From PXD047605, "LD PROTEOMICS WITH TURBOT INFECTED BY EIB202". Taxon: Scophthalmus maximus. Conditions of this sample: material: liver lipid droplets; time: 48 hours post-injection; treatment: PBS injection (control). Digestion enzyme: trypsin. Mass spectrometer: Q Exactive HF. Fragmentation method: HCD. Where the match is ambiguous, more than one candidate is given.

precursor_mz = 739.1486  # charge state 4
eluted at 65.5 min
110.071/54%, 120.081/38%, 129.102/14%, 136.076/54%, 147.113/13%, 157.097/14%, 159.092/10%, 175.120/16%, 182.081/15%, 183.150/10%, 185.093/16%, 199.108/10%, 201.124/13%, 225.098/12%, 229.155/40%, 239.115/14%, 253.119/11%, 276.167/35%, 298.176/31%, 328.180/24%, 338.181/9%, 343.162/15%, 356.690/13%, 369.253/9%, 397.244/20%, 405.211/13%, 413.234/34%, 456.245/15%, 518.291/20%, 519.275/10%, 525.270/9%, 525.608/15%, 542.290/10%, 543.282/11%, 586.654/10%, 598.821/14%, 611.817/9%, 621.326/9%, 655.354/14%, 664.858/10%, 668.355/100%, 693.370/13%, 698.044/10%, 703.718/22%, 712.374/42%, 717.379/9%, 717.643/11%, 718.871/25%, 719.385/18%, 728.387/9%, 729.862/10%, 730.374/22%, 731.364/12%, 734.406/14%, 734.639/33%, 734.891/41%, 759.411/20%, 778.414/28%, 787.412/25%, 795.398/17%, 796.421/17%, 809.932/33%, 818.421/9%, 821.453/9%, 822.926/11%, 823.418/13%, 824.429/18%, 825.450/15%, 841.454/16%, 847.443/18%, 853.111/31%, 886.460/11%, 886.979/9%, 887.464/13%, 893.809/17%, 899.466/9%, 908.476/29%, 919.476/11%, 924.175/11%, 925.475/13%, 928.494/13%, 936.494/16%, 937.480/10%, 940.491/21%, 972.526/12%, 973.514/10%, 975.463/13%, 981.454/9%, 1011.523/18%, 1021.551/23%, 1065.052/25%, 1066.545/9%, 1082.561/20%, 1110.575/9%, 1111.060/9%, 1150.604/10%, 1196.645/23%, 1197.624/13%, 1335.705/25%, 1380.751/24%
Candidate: SPLVSHLSLFDIAHTPGVAADLGHIETR
Confidence in the match: 99%
Modifications: none
Chemical formula: C132H209N37O40
Calculated monoisotopic mass: 2952.5458 Da
Bonds covered: 22 of 27
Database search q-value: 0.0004
Protein: Malate dehydrogenase (F2P81_001675, A0A2U9AZG3)
Residues: 46-73
Termini: one end was not made by the enzyme
Stretches of unproven order: S1-P2, S5-H6, L9-D11, P16-G17
Fragment ions: [(175.120, "y1+"), (276.167, "y2+"), (405.211, "y3+"), (518.291, "y4+"), (655.354, "y5+"), (328.180, "y5++"), (712.374, "y6+"), (356.690, "y6++"), (825.450, "y7+"), (413.234, "y7++"), (940.491, "y8+"), (1011.523, "y9+"), (1082.561, "y10+"), (1335.705, "y13+"), (668.355, "y13++"), (718.871, "y14++"), (787.412, "y15++"), (525.270, "y15+++"), (822.926, "y16++"), (586.654, "y17+++"), (1110.575, "y21++"), (778.414, "y22+++"), (853.111, "y24+++"), (185.093, "b2+"), (298.176, "b3+"), (397.244, "b4+"), (621.326, "b6+"), (821.453, "b8+"), (1196.645, "b11+"), (598.821, "b11++"), (1380.751, "b13+"), (759.411, "b14++"), (809.932, "b15++"), (886.979, "b17++"), (936.494, "b18++"), (1065.052, "b21++"), (157.097, "a2+"), (369.253, "a4+"), (734.639, "prec-H2O++++"), (734.891, "prec-NH3++++"), (199.108, "TP internal"), (201.124, "LS internal"), (225.098, "SH internal"), (239.115, "HT internal"), (338.181, "SHL internal"), (110.071, "H immonium"), (120.081, "F immonium"), (525.608, "y15+++ isotope")]